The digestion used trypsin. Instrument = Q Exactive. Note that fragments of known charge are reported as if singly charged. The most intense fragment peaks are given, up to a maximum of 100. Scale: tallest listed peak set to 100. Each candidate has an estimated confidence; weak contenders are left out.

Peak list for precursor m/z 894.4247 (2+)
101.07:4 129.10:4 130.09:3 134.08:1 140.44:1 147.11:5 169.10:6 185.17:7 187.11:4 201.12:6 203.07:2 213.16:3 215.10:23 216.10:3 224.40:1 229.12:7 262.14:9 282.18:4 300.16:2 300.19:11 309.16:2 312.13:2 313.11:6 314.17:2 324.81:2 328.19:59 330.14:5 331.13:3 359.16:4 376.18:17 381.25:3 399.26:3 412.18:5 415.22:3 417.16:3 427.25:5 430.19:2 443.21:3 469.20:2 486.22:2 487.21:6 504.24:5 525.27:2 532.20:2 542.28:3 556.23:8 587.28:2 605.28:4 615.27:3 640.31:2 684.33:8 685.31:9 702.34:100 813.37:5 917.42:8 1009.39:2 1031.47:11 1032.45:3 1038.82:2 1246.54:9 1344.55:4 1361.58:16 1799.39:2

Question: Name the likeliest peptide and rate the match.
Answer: VDIVDSQNSQPTQNDK
Confidence in the match: almost certain
Alternative assignments: none

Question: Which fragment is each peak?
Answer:
- y(6), 702.34
- b(3), 328.19
- b(2), 215.10
- y(3), 376.18
- y(12), 1361.58
- y(9), 1031.47
- a(3), 300.19
- y(6)-NH3, 685.31
- y(2), 262.14
- y(11), 1246.54
- y(6)-H2O, 684.33
- y(8), 917.42
- int. PTQND, 556.23
- int. IV-CO, 185.17
- int. DI, 229.12
- int. DI-CO, 201.12
- int. DSQ-H2O, 313.11
- y(4)-NH3, 487.21
- y(4), 504.24
- y(7)-NH3, 813.37
- int. SQN, 330.14
- b(4), 427.25
- y(1), 147.11
- y(5), 605.28
- y(1)-H2O, 129.10
- imm Q, 101.07
- a(2), 187.11
- y(3)-NH3, 359.16
- y(12)-NH3, 1344.55
- b(5), 542.28
- int. DIVD, 443.21
- y(11)-NH3^2, 615.27
- int. IVDS, 415.22
- int. IV, 213.16
- a(4), 399.26
- int. DSQ, 331.13
- y(1)-NH3, 130.09
- int. SQ, 216.10
- int. VDSQ, 430.19
- y(4)-H2O, 486.22
- y(5)-H2O, 587.28
- int. DS, 203.07

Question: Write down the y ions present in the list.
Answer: y1, y2, y3, y4, y5, y6, y8, y9, y11 and y12.

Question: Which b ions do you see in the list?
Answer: b2, b3, b4 and b5.

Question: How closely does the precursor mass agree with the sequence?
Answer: The calculated m/z is 894.4239, so the error is +0.8 ppm.